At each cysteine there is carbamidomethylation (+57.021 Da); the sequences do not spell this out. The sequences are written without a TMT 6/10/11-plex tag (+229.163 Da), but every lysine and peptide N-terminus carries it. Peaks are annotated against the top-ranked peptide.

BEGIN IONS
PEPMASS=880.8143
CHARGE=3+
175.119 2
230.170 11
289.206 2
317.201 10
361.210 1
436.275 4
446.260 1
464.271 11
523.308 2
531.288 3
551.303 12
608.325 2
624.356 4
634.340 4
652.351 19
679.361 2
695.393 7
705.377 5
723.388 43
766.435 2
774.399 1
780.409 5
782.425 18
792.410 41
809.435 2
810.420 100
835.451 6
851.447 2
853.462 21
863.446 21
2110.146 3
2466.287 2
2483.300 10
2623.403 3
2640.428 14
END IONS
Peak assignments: 175.119 y1, 230.170 tag ion, 361.210 b1, 531.288 y4, 2110.146 b12, 2640.428 precursor
Assignment: MVQEAEKYKAEDEVQR - weak

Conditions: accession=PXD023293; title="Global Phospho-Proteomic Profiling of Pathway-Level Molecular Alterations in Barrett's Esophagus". Origin (species): Homo sapiens. Sample details: material: esophageal biopsy; multiplexed: Barrett's esophagus, paired adjacent normal and non-Barrett's control biopsies. Enzymatic digestion was performed using trypsin. Measured on Q Exactive HF-X. Fragment m/z values are singly charged equivalents where a charge could be assigned, and as recorded otherwise.